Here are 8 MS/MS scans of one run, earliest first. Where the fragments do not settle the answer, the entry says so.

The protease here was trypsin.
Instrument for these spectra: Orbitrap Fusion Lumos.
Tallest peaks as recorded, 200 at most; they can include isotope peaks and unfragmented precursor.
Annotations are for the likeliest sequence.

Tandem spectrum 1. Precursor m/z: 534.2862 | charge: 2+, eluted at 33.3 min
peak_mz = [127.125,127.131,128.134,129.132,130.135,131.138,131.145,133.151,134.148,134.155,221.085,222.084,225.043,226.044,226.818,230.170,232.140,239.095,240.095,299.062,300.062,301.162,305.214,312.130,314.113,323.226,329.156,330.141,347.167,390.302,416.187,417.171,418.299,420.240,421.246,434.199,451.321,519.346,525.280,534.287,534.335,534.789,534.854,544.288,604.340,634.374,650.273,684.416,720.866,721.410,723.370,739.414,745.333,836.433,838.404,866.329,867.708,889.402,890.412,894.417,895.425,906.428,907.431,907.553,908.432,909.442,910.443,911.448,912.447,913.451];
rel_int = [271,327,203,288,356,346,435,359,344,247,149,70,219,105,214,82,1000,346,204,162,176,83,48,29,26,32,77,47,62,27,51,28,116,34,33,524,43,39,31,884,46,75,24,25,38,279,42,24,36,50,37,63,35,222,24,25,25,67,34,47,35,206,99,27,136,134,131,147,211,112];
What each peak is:
* 127.125 = reporter ion
* 127.131 = reporter ion
* 128.134 = reporter ion
* 129.132 = reporter ion
* 130.135 = reporter ion
* 131.138 = reporter ion
* 131.145 = reporter ion
* 133.151 = reporter ion
* 134.148 = reporter ion
* 134.155 = reporter ion
* 232.140 = y2
* 305.214 = tag ion
* 329.156 = y3-H2O
* 330.141 = y3-NH3
* 347.167 = y3
* 390.302 = a1
* 416.187 = y4-H2O
* 417.171 = y4-NH3
* 418.299 = b1
* 434.199 = y4
* 519.346 = b2
* 525.280 = parent-H2O++
* 534.287 = parent++
* 534.789 = parent++ iso1
* 634.374 = b3
* 650.273 = y6
* 721.410 = b4
* 836.433 = b5
Interpretation: [TMTpro]-LTDSN[Deamidated]GR
Estimated confidence: 98%
Monoisotopic mass: 1066.5579 Da
Bond coverage: 5 of 6

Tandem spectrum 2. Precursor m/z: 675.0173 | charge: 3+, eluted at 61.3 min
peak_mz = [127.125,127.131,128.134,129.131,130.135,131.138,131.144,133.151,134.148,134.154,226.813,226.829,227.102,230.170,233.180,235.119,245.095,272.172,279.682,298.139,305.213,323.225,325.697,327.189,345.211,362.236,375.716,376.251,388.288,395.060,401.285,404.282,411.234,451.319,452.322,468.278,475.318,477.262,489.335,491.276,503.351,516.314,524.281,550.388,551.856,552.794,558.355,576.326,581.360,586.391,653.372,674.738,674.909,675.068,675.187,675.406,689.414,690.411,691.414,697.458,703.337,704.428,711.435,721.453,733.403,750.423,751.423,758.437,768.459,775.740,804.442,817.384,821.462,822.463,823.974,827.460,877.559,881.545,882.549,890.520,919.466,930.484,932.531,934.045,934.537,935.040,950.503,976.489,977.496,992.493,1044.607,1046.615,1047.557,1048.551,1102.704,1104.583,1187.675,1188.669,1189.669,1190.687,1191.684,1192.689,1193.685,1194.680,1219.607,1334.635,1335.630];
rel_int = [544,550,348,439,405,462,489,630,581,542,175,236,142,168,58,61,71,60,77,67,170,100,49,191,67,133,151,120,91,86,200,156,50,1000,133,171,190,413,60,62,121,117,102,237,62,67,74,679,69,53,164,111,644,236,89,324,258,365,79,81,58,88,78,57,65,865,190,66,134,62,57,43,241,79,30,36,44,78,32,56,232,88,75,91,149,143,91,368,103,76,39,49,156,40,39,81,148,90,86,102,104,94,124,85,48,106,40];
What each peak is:
* 127.125 = reporter ion
* 127.131 = reporter ion
* 128.134 = reporter ion
* 129.131 = reporter ion
* 130.135 = reporter ion
* 131.138 = reporter ion
* 131.144 = reporter ion
* 133.151 = reporter ion
* 134.148 = reporter ion
* 134.154 = reporter ion
* 227.102 = internal PE
* 235.119 = internal PH
* 298.139 = internal PEA
* 305.213 = tag ion
* 327.189 = y5++
* 362.236 = b1
* 375.716 = y6++
* 401.285 = y3
* 411.234 = y7++
* 477.262 = b2
* 516.314 = y4
* 524.281 = y9++
* 552.794 = y10++
* 576.326 = b3
* 653.372 = y5
* 689.414 = b4
* 733.403 = y6-NH3
* 750.423 = y6
* 751.423 = y6 iso1
* 804.442 = b5
* 821.462 = y7
* 822.463 = y7 iso1
* 919.466 = b6
* 950.503 = y8
* 976.489 = b7
* 977.496 = b7 iso1
* 1047.557 = y9
* 1104.583 = y10
* 1219.607 = y11
* 1334.635 = y12
* 1335.630 = y12 iso1
Interpretation: [TMTpro]-GDVIS[Formyl]DGPEAPHDILR
Estimated confidence: 90%
Monoisotopic mass: 2022.0343 Da
Bond coverage: 13 of 15

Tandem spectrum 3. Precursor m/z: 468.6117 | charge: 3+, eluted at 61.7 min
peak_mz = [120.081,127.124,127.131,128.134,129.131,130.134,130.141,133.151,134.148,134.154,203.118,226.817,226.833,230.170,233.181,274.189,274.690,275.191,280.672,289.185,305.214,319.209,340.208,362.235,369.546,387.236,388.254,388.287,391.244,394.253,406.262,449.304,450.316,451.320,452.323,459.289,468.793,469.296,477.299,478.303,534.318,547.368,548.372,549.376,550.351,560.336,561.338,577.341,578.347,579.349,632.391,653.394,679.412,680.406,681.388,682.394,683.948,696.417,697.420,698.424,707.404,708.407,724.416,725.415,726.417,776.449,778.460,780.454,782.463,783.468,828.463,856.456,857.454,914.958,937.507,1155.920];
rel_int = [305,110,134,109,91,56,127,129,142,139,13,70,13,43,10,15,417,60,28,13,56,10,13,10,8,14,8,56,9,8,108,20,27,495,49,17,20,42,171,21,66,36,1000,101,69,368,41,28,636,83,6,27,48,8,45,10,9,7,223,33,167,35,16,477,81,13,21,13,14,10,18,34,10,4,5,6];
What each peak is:
* 120.081 = immonium F
* 127.124 = reporter ion
* 127.131 = reporter ion
* 128.134 = reporter ion
* 129.131 = reporter ion
* 130.134 = reporter ion
* 130.141 = reporter ion
* 133.151 = reporter ion
* 134.148 = reporter ion
* 134.154 = reporter ion
* 274.690 = y2++
* 275.191 = y2++ iso1
* 305.214 = tag ion
* 340.208 = y3++
* 406.262 = b1
* 449.304 = a2
* 451.320 = y1
* 452.323 = y1 iso1
* 459.289 = b2-H2O
* 477.299 = b2
* 478.303 = b2 iso1
* 548.372 = y2
* 549.376 = y2 iso1
* 550.351 = a3
* 560.336 = b3-H2O
* 561.338 = b3-H2O iso1
* 578.347 = b3
* 579.349 = b3 iso1
* 679.412 = y3
* 697.420 = a4
* 698.424 = a4 iso1
* 707.404 = b4-H2O
* 708.407 = b4-H2O iso1
* 725.415 = b4
* 726.417 = b4 iso1
* 828.463 = a5
* 856.456 = b5
* 857.454 = b5 iso1
Interpretation: [TMTpro]-TATFMPK[TMTpro]
Estimated confidence: 99%
Monoisotopic mass: 1402.8140 Da
Bond coverage: 6 of 6

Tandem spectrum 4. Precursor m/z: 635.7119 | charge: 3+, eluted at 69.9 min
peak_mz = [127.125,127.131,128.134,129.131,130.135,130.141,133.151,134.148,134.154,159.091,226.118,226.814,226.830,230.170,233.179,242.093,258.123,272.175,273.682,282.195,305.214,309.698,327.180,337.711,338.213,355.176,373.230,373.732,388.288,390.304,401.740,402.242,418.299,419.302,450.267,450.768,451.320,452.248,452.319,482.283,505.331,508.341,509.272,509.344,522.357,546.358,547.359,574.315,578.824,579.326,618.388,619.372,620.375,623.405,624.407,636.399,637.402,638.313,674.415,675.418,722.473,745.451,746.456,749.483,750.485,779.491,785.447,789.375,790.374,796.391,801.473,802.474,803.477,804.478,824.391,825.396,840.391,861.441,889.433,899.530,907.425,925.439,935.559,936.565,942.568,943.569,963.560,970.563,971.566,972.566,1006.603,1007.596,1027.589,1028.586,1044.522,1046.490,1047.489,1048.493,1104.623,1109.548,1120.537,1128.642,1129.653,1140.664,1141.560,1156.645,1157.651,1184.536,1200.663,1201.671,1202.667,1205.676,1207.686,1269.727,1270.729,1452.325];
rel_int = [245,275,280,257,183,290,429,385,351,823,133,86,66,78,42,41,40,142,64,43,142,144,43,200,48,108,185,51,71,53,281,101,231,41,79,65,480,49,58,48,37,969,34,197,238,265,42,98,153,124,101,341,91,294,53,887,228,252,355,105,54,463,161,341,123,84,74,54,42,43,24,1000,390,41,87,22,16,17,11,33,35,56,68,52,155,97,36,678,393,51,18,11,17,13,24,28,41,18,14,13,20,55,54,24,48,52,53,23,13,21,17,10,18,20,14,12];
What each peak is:
* 127.125 = reporter ion
* 127.131 = reporter ion
* 128.134 = reporter ion
* 129.131 = reporter ion
* 130.135 = reporter ion
* 130.141 = reporter ion
* 133.151 = reporter ion
* 134.148 = reporter ion
* 134.154 = reporter ion
* 159.091 = immonium W
* 226.118 = internal AGP
* 258.123 = internal AW
* 305.214 = tag ion
* 355.176 = internal PAW
* 390.304 = a1
* 418.299 = b1
* 419.302 = b1 iso1
* 451.320 = y1
* 452.319 = y1 iso1
* 508.341 = y2
* 509.344 = y2 iso1
* 546.358 = b2
* 547.359 = b2 iso1
* 618.388 = y3-H2O
* 619.372 = y3-NH3
* 620.375 = y3-NH3 iso1
* 674.415 = b3
* 675.418 = b3 iso1
* 745.451 = b4
* 746.456 = b4 iso1
* 749.483 = y4
* 750.485 = y4 iso1
* 785.447 = b5-NH3
* 802.474 = b5
* 803.477 = b5 iso1
* 804.478 = b5 iso2
* 899.530 = b6
* 935.559 = y5
* 936.565 = y5 iso1
* 942.568 = a7
* 943.569 = a7 iso1
* 970.563 = b7
* 971.566 = b7 iso1
* 972.566 = b7 iso2
* 1006.603 = y6
* 1128.642 = a8
* 1129.653 = a8 iso1
* 1156.645 = b8
* 1157.651 = b8 iso1
* 1269.727 = b9
* 1270.729 = b9 iso1
Interpretation: [TMTpro]-LQQAGPAWIQGK[TMTpro]
Estimated confidence: 99%
Monoisotopic mass: 1904.1129 Da
Bond coverage: 11 of 11

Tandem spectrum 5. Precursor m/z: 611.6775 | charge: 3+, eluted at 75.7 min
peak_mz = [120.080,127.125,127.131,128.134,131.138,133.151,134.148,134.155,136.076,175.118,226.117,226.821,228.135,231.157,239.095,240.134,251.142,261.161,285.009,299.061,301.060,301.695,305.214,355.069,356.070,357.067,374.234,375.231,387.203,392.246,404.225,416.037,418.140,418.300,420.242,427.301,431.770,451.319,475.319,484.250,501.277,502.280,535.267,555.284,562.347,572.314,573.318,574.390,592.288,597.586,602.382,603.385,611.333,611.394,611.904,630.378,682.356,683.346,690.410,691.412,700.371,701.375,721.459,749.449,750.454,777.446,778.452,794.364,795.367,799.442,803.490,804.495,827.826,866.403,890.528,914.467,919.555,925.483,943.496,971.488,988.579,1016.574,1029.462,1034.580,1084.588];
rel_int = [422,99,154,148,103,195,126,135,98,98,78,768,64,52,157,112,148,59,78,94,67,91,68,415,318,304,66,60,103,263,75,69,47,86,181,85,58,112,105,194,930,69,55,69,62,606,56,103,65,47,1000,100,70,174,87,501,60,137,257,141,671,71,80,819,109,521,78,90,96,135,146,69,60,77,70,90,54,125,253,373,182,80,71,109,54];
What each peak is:
* 120.080 = immonium F
* 127.125 = reporter ion
* 127.131 = reporter ion
* 128.134 = reporter ion
* 131.138 = reporter ion
* 133.151 = reporter ion
* 134.148 = reporter ion
* 134.155 = reporter ion
* 175.118 = y1
* 226.117 = internal APG
* 228.135 = internal VQ
* 251.142 = y5++
* 261.161 = internal IF
* 305.214 = tag ion
* 392.246 = b1
* 404.225 = y4
* 484.250 = y5-NH3
* 501.277 = y5
* 502.280 = y5 iso1
* 555.284 = y6-NH3
* 572.314 = y6
* 573.318 = y6 iso1
* 574.390 = a3
* 602.382 = b3
* 603.385 = b3 iso1
* 682.356 = y7-H2O
* 683.346 = y7-NH3
* 700.371 = y7
* 701.375 = y7 iso1
* 721.459 = a4
* 749.449 = b4
* 750.454 = b4 iso1
* 799.442 = y8
* 914.467 = y9
* 919.555 = b6
* 971.488 = y10
* 1016.574 = b7-H2O
* 1034.580 = b7
Interpretation: [TMTpro]-SPIFLGS[Formyl]VQAPGATR
Estimated confidence: 90%
Monoisotopic mass: 1832.0117 Da
Bond coverage: 11 of 14

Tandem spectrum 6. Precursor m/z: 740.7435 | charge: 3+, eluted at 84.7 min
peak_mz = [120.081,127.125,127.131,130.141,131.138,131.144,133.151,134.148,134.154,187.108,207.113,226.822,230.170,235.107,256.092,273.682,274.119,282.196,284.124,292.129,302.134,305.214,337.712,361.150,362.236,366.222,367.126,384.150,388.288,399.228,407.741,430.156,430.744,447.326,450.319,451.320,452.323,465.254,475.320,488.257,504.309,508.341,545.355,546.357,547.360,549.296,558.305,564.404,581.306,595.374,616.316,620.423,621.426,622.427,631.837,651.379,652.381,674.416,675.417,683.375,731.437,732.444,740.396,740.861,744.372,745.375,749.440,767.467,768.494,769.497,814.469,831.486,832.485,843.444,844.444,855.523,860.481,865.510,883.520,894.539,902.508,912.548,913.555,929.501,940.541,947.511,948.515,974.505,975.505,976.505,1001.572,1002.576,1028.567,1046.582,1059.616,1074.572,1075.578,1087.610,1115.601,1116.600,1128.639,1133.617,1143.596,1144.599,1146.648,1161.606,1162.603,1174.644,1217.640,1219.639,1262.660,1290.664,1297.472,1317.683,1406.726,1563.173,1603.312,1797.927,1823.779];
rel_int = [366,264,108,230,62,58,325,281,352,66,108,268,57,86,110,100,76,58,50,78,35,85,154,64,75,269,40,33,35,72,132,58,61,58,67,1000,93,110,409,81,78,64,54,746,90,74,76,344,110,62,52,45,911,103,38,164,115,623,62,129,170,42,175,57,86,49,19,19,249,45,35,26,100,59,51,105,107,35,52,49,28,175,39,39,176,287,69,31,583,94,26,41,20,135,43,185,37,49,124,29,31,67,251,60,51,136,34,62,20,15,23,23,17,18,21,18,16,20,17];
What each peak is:
* 120.081 = immonium F
* 127.125 = reporter ion
* 127.131 = reporter ion
* 130.141 = reporter ion
* 131.138 = reporter ion
* 131.144 = reporter ion
* 133.151 = reporter ion
* 134.148 = reporter ion
* 134.154 = reporter ion
* 187.108 = internal VS
* 207.113 = internal SF-CO
* 235.107 = internal SF
* 274.119 = internal SFG-H2O
* 284.124 = internal DVS-H2O
* 292.129 = internal SFG
* 302.134 = internal DVS
* 305.214 = tag ion
* 362.236 = b1
* 430.156 = internal QGT[Formyl]D
* 447.326 = a2
* 451.320 = y1
* 452.323 = y1 iso1
* 475.320 = b2
* 546.357 = b3
* 547.360 = b3 iso1
* 564.404 = y2
* 621.426 = y3
* 622.427 = y3 iso1
* 674.416 = b4
* 675.417 = b4 iso1
* 731.437 = b5
* 732.444 = b5 iso1
* 768.494 = y4
* 769.497 = y4 iso1
* 832.485 = a6
* 855.523 = y5
* 860.481 = b6
* 894.539 = y6-H2O
* 912.548 = y6
* 913.555 = y6 iso1
* 947.511 = a7
* 948.515 = a7 iso1
* 975.505 = b7
* 976.505 = b7 iso1
* 1046.582 = a8
* 1059.616 = y7
* 1074.572 = b8
* 1075.578 = b8 iso1
* 1128.639 = y8-H2O
* 1133.617 = a9
* 1143.596 = b9-H2O
* 1144.599 = b9-H2O iso1
* 1146.648 = y8
* 1161.606 = b9
* 1162.603 = b9 iso1
* 1290.664 = b10-H2O
Interpretation: [TMTpro]-GLAQGT[Formyl]DVSFGSFGLK[TMTpro]
Estimated confidence: 55%
Could also be: [TMTpro]-GLAQGTDVS[Formyl]FGSFGLK[TMTpro], 30%
These differ only in where the modification sits.

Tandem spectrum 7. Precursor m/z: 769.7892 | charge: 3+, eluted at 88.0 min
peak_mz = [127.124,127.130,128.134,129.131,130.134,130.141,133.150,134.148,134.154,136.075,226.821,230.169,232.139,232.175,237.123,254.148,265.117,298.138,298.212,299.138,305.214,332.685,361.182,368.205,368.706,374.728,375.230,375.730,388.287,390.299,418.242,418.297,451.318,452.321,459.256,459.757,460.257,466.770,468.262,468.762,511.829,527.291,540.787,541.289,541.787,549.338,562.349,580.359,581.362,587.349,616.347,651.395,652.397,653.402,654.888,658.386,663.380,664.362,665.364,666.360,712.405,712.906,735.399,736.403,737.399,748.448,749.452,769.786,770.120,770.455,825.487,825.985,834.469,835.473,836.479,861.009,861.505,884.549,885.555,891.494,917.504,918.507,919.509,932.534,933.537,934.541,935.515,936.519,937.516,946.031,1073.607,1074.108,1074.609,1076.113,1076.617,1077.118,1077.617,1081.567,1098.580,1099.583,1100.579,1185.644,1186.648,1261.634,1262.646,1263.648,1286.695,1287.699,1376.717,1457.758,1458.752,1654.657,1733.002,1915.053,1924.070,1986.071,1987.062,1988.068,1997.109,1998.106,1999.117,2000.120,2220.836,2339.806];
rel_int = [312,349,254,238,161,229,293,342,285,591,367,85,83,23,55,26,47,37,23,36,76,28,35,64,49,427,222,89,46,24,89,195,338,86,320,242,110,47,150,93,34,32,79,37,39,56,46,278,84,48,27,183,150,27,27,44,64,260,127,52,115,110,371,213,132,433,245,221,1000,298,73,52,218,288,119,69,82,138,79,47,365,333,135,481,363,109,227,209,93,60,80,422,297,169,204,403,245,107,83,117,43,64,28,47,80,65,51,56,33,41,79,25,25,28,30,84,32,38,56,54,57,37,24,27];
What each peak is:
* 127.124 = reporter ion
* 127.130 = reporter ion
* 128.134 = reporter ion
* 129.131 = reporter ion
* 130.134 = reporter ion
* 130.141 = reporter ion
* 133.150 = reporter ion
* 134.148 = reporter ion
* 134.154 = reporter ion
* 232.139 = y2
* 305.214 = tag ion
* 361.182 = y3
* 390.299 = a1
* 418.297 = b1
* 587.349 = y5
* 654.888 = b7++
* 658.386 = y6
* 712.405 = b8++
* 712.906 = b8++ iso1
* 769.786 = parent+++
* 825.487 = b10++
* 825.985 = b10++ iso1
* 861.009 = b11++
* 861.505 = b11++ iso1
* 884.549 = y8
* 885.555 = y8 iso1
* 1185.644 = y11
* 1186.648 = y11 iso1
* 1286.695 = y12
* 1287.699 = y12 iso1
* 1457.758 = y14
Interpretation: [TMTpro]-LK[TMTpro]GNTGEN[Deamidated]LLALLEGR
Estimated confidence: 80%
Could also be: [TMTpro]-LK[TMTpro]GN[Deamidated]TGENLLALLEGR, 10%
These differ only in where the modification sits.

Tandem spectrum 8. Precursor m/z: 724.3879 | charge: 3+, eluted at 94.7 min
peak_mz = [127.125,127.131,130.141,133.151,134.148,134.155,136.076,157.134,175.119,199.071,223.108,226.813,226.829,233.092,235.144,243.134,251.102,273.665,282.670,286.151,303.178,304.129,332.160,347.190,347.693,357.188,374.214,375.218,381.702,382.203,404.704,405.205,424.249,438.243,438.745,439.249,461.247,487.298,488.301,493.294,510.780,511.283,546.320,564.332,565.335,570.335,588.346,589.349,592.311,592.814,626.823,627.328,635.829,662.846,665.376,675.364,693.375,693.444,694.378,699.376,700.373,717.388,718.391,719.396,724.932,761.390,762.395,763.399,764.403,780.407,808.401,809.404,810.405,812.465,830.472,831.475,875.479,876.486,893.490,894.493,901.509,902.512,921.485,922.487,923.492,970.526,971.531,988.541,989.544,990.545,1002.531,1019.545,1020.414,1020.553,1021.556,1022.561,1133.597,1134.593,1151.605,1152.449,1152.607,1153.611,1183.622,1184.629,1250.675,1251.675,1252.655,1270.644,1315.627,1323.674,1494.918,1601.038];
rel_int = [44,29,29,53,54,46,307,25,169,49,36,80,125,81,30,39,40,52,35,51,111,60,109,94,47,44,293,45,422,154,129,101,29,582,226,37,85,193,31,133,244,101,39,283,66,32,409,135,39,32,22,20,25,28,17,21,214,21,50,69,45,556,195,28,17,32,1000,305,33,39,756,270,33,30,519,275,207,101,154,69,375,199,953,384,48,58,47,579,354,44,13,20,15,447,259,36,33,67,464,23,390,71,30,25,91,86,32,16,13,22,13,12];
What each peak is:
* 127.125 = reporter ion
* 127.131 = reporter ion
* 130.141 = reporter ion
* 133.151 = reporter ion
* 134.148 = reporter ion
* 134.155 = reporter ion
* 136.076 = immonium Y
* 175.119 = y1
* 223.108 = internal YS-CO
* 233.092 = internal YS-H2O
* 243.134 = internal LE
* 251.102 = internal YS
* 286.151 = y2-NH3
* 303.178 = y2
* 357.188 = y3-NH3
* 374.214 = y3
* 375.218 = y3 iso1
* 487.298 = y4
* 488.301 = y4 iso1
* 493.294 = b2
* 546.320 = b3-H2O
* 564.332 = b3
* 565.335 = b3 iso1
* 570.335 = y5-H2O
* 588.346 = y5
* 589.349 = y5 iso1
* 665.376 = a4
* 675.364 = b4-H2O
* 693.375 = b4
* 694.378 = b4 iso1
* 699.376 = y6-H2O
* 700.373 = y6-H2O iso1
* 717.388 = y6
* 718.391 = y6 iso1
* 719.396 = y6 iso2
* 780.407 = a5
* 808.401 = b5
* 809.404 = b5 iso1
* 810.405 = b5 iso2
* 812.465 = y7-H2O
* 830.472 = y7
* 831.475 = y7 iso1
* 893.490 = a6
* 894.493 = a6 iso1
* 901.509 = y8
* 902.512 = y8 iso1
* 921.485 = b6
* 922.487 = b6 iso1
* 923.492 = b6 iso2
* 970.526 = y9-H2O
* 971.531 = y9-H2O iso1
* 988.541 = y9
* 989.544 = y9 iso1
* 990.545 = y9 iso2
* 1020.553 = b7
* 1021.556 = b7 iso1
* 1022.561 = b7 iso2
* 1133.597 = y10-H2O
* 1151.605 = y10
* 1152.607 = y10 iso1
* 1153.611 = y10 iso2
* 1183.622 = b8
* 1184.629 = b8 iso1
* 1250.675 = y11
* 1251.675 = y11 iso1
* 1270.644 = b9
* 1323.674 = b10-H2O
Interpretation: [TMTpro]-STAES[Formyl]IVYSALETLAQR
Estimated confidence: 90%
Monoisotopic mass: 2170.1442 Da
Bond coverage: 15 of 16